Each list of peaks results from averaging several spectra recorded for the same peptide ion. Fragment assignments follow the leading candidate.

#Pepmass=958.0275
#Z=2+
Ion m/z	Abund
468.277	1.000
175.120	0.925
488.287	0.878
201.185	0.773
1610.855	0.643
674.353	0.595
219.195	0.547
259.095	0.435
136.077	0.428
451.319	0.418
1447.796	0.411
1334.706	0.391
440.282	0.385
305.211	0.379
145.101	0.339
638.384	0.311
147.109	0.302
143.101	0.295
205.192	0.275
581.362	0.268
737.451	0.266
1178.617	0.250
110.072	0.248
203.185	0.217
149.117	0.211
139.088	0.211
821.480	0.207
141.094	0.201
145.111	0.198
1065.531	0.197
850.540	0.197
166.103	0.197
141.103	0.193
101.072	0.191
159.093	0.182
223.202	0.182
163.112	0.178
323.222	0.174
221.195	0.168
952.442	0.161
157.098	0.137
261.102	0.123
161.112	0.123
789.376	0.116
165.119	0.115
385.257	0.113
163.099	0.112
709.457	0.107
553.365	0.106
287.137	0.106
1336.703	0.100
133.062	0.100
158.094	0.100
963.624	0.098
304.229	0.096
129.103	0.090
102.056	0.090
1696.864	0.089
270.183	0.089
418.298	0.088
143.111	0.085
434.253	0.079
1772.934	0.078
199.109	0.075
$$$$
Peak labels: 175.120 -> y1 +R | 488.287 -> y4 +AIE | 674.353 -> y6 +AD | 789.376 -> y7 +D | 952.442 -> y8 +Y | 1065.531 -> y9 +L | 1178.617 -> y10 +L | 1334.706 -> y12 +GV | 1447.796 -> y13 +L | 468.277 -> b1 +(+304.21)-Y | 581.362 -> b2 +L | 638.384 -> b3 +G | 737.451 -> b4 +V | 850.540 -> b5 +L | 963.624 -> b6 +L | 158.094 -> y1-NH3 | 287.137 -> y2-NH3 | 440.282 -> a1 | 553.365 -> a2 | 709.457 -> a4 | 129.103 -> int. GV-CO | 157.098 -> int. GV | 270.183 -> int. LGV | 102.056 -> Imm-E | 136.077 -> Imm-Y | 305.211 -> cleaved tag
Likeliest peptide: (+304.21)-YLGVLLYDADAIER
Reliability: high
Formula: C81[13C]7H139N20[15N]O26
Bonds covered: 10 of 13
Order not shown by the fragments: A9-D10, A11-E13

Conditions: Sample source (organism): Escherichia coli. MS2 fragmentation method: HCD.